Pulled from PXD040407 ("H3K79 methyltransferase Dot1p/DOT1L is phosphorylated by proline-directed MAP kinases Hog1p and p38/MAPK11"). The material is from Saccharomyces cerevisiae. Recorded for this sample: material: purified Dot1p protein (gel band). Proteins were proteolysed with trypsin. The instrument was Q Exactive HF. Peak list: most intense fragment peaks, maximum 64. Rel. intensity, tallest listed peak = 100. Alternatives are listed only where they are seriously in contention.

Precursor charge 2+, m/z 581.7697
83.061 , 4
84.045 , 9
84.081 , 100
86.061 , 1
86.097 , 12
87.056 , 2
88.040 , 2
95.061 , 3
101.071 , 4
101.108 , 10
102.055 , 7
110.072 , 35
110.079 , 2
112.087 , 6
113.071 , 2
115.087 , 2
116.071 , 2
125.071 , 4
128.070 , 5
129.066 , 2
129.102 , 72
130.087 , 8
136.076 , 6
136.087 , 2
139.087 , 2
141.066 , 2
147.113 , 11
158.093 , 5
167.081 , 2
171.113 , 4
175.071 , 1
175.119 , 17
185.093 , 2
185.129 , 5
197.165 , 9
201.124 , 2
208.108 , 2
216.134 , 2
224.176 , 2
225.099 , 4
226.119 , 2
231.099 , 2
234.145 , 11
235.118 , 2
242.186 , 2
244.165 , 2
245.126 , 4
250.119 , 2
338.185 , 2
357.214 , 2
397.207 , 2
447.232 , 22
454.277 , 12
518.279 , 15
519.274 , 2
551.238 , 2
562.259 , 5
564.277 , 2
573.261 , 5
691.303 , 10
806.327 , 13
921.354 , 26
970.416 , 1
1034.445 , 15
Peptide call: KLDDEDGQSR (0.99)
Calculated monoisotopic mass: 1161.5262 Da
Share of listed intensity explained: 52%
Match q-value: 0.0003
Taxon: Saccharomyces cerevisiae
Peak assignments: 175.12 y_1 | 447.23 y_4 | 562.26 y_5 | 691.30 y_6 | 806.33 y_7 | 921.35 y_8 | 1034.45 y_9 | 242.19 b_2 | 357.21 b_3 | 158.09 y_1-17 | 245.13 y_2-17 | 224.18 b_2-18 | 970.42 b_9-18 | 101.11 a_1 | 573.26 precursor-17^2 | 84.05 imm(E-18) | 84.08 imm(K-17) | 86.10 imm(L/I) | 88.04 imm(D) | 101.07 imm(Q) | 102.06 imm(E) | 112.09 imm(R-17)